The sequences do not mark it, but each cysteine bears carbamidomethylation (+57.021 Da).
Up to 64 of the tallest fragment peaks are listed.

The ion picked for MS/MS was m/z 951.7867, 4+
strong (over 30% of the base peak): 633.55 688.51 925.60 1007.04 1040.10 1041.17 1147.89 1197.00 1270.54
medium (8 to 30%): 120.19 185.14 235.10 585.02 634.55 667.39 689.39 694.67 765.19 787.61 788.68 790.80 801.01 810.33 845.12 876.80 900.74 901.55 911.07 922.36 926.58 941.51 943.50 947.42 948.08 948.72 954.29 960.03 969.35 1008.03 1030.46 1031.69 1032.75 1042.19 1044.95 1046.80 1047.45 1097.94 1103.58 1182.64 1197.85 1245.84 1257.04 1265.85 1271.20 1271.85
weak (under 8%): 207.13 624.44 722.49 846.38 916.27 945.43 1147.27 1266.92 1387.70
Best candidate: SRQPVVPGSTGSYAVLPLRDIVVFPHMIVPLFVGR
Assignment confidence: fairly confident, 90%
Alternatives: -
Formula: C177H283N47O44S
Precursor error: +2.7 ppm
Intensity explained: 54%
Backbone bonds with an ion: 12 of 34
Species: Methylorubrum extorquens
Observed mass: 3803.118 Da
Order not fixed by the main ion series: S1-V6, P7-A14, V15-L16, P17-I21, P30-R35
Marked peaks:
mz,ion
120.19,Imm-F
585.02,y10^2+
624.44,y11-H2O^2+
633.55,y11^2+
667.39,b6
688.51,y6
689.39,y6 13C
694.67,b14^2+ or b20^3+
765.19,b22^3+
787.61,y7
788.68,y7 13C
900.74,y8
901.55,y8 13C
925.60,b26^3+
947.42,p-H2O^4+
1007.04,b28^3+
1031.69,y9
1032.75,y9 13C
1097.94,b21^2+
1103.58,y19^2+
1147.27,b22^2+
1197.00,b23^2+
1265.85,y11
1266.92,y11 13C
1270.54,b24^2+
1387.70,b14

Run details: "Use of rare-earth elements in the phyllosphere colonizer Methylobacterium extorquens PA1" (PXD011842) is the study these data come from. The biological material was derived from Methylorubrum extorquens PA1. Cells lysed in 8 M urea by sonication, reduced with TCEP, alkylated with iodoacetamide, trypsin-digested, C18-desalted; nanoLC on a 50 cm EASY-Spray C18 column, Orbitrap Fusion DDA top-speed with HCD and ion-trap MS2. Sample details: strain: PA1; material: bacterial cells. Peptides were produced with trypsin as the protease. The measurements used Orbitrap Fusion as the mass spectrometer and HCD for fragmentation. Fragment m/z values are accurate only to about 0.5.